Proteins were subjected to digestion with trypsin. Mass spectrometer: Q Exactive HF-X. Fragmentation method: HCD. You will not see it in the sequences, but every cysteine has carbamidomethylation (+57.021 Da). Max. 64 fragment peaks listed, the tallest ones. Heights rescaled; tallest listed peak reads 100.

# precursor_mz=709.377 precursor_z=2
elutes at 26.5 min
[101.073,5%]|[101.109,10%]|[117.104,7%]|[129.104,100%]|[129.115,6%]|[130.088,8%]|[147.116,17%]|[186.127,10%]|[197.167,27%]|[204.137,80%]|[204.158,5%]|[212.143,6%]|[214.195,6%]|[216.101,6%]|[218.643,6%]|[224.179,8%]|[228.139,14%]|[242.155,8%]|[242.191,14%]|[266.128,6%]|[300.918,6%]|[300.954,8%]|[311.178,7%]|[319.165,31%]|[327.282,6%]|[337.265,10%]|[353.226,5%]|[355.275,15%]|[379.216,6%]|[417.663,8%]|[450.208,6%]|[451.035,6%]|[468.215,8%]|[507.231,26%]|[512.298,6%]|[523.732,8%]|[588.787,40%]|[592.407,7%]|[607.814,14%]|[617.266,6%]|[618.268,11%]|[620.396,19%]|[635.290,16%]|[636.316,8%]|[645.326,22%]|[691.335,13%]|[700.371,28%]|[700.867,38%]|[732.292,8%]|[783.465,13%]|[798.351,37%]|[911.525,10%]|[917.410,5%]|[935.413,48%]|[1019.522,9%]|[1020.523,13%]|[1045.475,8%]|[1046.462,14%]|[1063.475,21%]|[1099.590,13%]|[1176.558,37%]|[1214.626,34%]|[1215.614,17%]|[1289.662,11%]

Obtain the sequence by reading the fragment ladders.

The precursor m/z of 709.377 at charge 2+ translates to a neutral mass of 1416.739 Da.

y series, read from the C-terminus, starting from water plus a proton (19.018):
y1 147.116: +128.098 = K
y2 204.137: +57.021 = G
y3 319.165: +115.028 = D
y4 450.208: +131.043 = M
y5 507.231: +57.023 = G
y6 635.290: +128.059 = Q
y7 798.351: +163.061 = Y
y8 935.413: +137.062 = H
y9 1063.475: +128.062 = Q
y10 1176.558: +113.083 = L/I
y11 1289.662: +113.104 = L/I
What remains between the final y ion and the whole peptide (MH+)? 128.08 = K

b series, read from the N-terminus, starting from a proton (1.007):
b2 242.191: +241.184 = possibly K + L/I
b3 355.275: +113.084 = L/I
b5 620.396: +265.121 = possibly H + Q
b6 783.465: +163.069 = Y
b7 911.525: +128.060 = Q
b9 1099.590: +188.065 = possibly G + M, or S + T
b10 1214.626: +115.036 = D
Mass difference, last b ion to MH+ minus H2O: 185.11 = possibly G + K

The matched peptide reads KIIQHYQGMDGK and has a calculated mass of 1416.718 Da. The steps do not tell L from I, so the letters chosen there are not shown by the ladders.

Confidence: 0.99
Identified fragments:
ion	m/z
Q immonium	101.07
a1	101.11
y1-H2O	129.10
y1-NH3	130.09
y1	147.12
y2-H2O	186.13
y2	204.14
a2	214.20
b2-H2O	224.18
int(IQ)	242.16
b2	242.19
int(QH)	266.13
y3	319.17
a3	327.28
b3-H2O	337.27
b3	355.28
int(IQH)	379.22
y4	450.21
y8^2	468.22
y5	507.23
y9-NH3^2	523.73
y10^2	588.79
b10^2	607.81
y6-NH3	618.27
b5	620.40
y6	635.29
b11^2	636.32
y11^2	645.33
precursor-H2O^2	700.37
precursor-NH3^2	700.87
b6	783.47
y7	798.35
b7	911.53
y8-H2O	917.41
y8	935.41
y9-H2O	1045.48
y9-NH3	1046.46
y9	1063.48
b9	1099.59
y10	1176.56
b10	1214.63
y11	1289.66